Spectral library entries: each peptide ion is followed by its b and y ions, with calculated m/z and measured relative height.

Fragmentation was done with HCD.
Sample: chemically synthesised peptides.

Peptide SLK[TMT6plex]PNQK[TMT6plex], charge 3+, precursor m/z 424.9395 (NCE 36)
(201.123; 17) = b2
(279.694; 4) = b3 2+
(309.692; 4) = y3 2+
(358.219; 26) = y4 2+
(376.276; 100) = y1
(449.271; 7) = b6 2+
(504.334; 71) = y2
(536.848; 24) = y5 2+
(558.381; 70) = b3
(618.377; 76) = y3
(715.430; 40) = y4

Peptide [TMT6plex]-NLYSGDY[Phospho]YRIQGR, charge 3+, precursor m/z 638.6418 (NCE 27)
(175.119; 6) = y1
(232.140; 9) = y2
(315.196; 7) = y5 2+
(344.213; 9) = b1
(360.199; 13) = y3
(396.727; 9) = y6 2+
(457.297; 12) = b2
(473.283; 9) = y4
(518.242; 100) = y7 2+
(575.756; 3) = y8 2+
(604.266; 8) = y9 2+
(620.361; 12) = b3
(647.782; 12) = y10 2+
(707.393; 5) = b4
(721.321; 8) = b9 2+
(729.314; 8) = y11 2+
(777.863; 4) = b10 2+
(785.856; 5) = y12 2+
(841.893; 7) = b11 2+
(870.403; 7) = b12 2+
(879.441; 29) = b6
(1122.471; 2) = b7

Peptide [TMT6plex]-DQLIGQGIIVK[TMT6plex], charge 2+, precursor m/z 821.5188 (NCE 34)
(345.197; 55) = b1
(376.276; 100) = y1
(473.256; 58) = b2
(475.344; 65) = y2
(586.340; 96) = b3
(588.428; 51) = y3
(699.424; 87) = b4
(701.512; 11) = y4
(756.445; 25) = b5
(758.534; 47) = y5
(884.504; 35) = b6
(886.592; 15) = y6
(941.525; 27) = b7
(943.614; 83) = y7
(1054.609; 34) = b8
(1056.698; 35) = y8
(1167.693; 28) = b9
(1169.782; 13) = y9
(1266.762; 21) = b10
(1297.840; 13) = y10

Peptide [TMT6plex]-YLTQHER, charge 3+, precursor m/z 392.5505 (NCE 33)
(175.119; 60) = y1
(221.114; 21) = y3 2+
(304.162; 24) = y2
(393.234; 100) = b1
(441.220; 57) = y3
(506.318; 51) = b2
(569.279; 17) = y4
(607.365; 14) = b3
(670.327; 8) = y5
(735.424; 7) = b4
(783.411; 8) = y6

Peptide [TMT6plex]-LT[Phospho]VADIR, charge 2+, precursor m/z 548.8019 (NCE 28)
(175.119; 5) = y1
(288.203; 100) = y2
(343.254; 4) = b1
(474.267; 2) = y4
(524.268; 3) = b2
(573.336; 8) = y5
(623.337; 2) = b3
(809.401; 33) = b5

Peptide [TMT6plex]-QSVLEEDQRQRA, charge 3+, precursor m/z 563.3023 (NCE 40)
(246.156; 5) = y2
(329.691; 100) = y5 2+
(358.229; 19) = b1
(374.215; 12) = y3
(387.204; 4) = y6 2+
(445.261; 36) = b2
(451.726; 9) = y7 2+
(544.329; 49) = b3
(657.413; 33) = b4
(665.839; 10) = y11 2+
(721.875; 6) = b10 2+
(786.456; 15) = b5
(915.498; 6) = b6
(1030.525; 12) = b7

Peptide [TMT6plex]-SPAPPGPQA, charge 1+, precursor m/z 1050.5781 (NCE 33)
(315.166; 3) = y3
(317.202; 9) = b1
(372.188; 2) = y4
(469.241; 11) = y5
(485.292; 28) = b3
(566.293; 100) = y6
(582.345; 5) = b4
(637.330; 2) = y7
(734.383; 6) = y8
(736.419; 7) = b6
(961.530; 3) = b8

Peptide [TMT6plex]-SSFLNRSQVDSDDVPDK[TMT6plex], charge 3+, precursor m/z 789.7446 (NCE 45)
(294.681; 2) = y3 2+
(317.202; 18) = b1
(376.276; 100) = y1
(404.234; 29) = b2
(467.769; 5) = b6 2+
(491.303; 17) = y2
(511.285; 2) = b7 2+
(551.303; 52) = b3
(575.314; 7) = b8 2+
(588.355; 68) = y3
(624.849; 2) = b9 2+
(664.387; 35) = b4
(682.362; 17) = b10 2+
(687.424; 15) = y4
(717.352; 6) = y11 2+
(778.430; 21) = b5
(783.391; 11) = b12 2+
(802.451; 5) = y5
(840.905; 24) = b13 2+
(934.531; 2) = b6
(1021.563; 5) = b7
(1346.664; 3) = y10
(1363.717; 10) = b10
(1433.696; 2) = y11
(1565.776; 6) = b12
(1680.803; 7) = b13

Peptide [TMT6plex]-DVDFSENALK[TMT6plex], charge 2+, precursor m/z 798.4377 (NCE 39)
(345.197; 83) = b1
(376.276; 71) = y1
(444.266; 21) = b2
(489.360; 27) = y2
(559.292; 100) = b3
(560.397; 17) = y3
(674.440; 17) = y4
(706.361; 19) = b4
(793.393; 13) = b5
(803.482; 7) = y5
(890.514; 11) = y6
(922.436; 13) = b6
(1036.479; 17) = b7
(1037.583; 11) = y7
(1107.516; 12) = b8
(1152.610; 5) = y8
(1220.600; 5) = b9
(1251.678; 3) = y9

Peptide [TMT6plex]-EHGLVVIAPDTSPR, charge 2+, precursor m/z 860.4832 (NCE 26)
(175.119; 4) = y1
(272.172; 7) = y2
(359.213; 34) = b1
(460.251; 100) = y4
(496.272; 26) = b2
(553.293; 13) = b3
(666.377; 27) = b4
(672.331; 20) = y6
(681.380; 16) = y13 2+
(743.368; 26) = y7
(765.446; 36) = b5
(856.452; 24) = y8
(864.514; 25) = b6
(955.521; 24) = y9
(977.598; 21) = b7
(1048.635; 26) = b8
(1054.589; 14) = y10
(1224.695; 11) = y12
(1260.715; 29) = b10
(1361.763; 11) = b11

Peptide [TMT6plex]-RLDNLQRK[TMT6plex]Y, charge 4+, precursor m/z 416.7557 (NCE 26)
(182.081; 13) = y1
(193.639; 3) = b1 2+
(307.695; 72) = b3 2+
(348.224; 5) = y3 2+
(375.895; 8) = b7 3+
(421.258; 10) = b5 2+
(468.795; 15) = y5 2+
(485.288; 6) = b6 2+
(525.817; 100) = y6 2+
(539.339; 11) = y2
(583.330; 8) = y7 2+
(639.872; 6) = y8 2+

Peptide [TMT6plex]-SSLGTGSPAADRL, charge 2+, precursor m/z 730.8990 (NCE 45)
(132.102; 2) = y1
(288.203; 100) = y2
(317.202; 51) = b1
(403.230; 5) = y3
(404.234; 65) = b2
(474.267; 5) = y4
(517.318; 27) = b3
(545.304; 2) = y5
(574.340; 31) = b4
(642.357; 12) = y6
(665.352; 3) = b12 2+
(675.387; 19) = b5
(729.389; 4) = y7
(732.409; 29) = b6
(786.410; 6) = y8
(819.441; 32) = b7
(887.458; 3) = y9
(944.480; 10) = y10
(987.531; 4) = b9
(1057.564; 3) = y11
(1058.568; 2) = b10
(1144.596; 4) = y12
(1173.595; 6) = b11

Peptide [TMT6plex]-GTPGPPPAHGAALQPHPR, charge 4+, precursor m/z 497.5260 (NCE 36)
(175.119; 12) = y1
(253.645; 9) = y4 2+
(272.172; 17) = y2
(388.239; 21) = b2
(409.231; 6) = y3
(506.283; 39) = y4
(521.288; 4) = b9 2+
(542.314; 100) = b4
(549.798; 8) = b10 2+
(585.317; 19) = b11 2+
(620.835; 21) = b12 2+
(626.339; 12) = y12 2+
(634.342; 7) = y5
(674.865; 29) = y13 2+
(677.377; 4) = b13 2+
(747.426; 2) = y6
(889.500; 3) = y8
(904.509; 6) = b8
(946.522; 18) = y9
(1083.581; 3) = y10
(1251.671; 2) = y12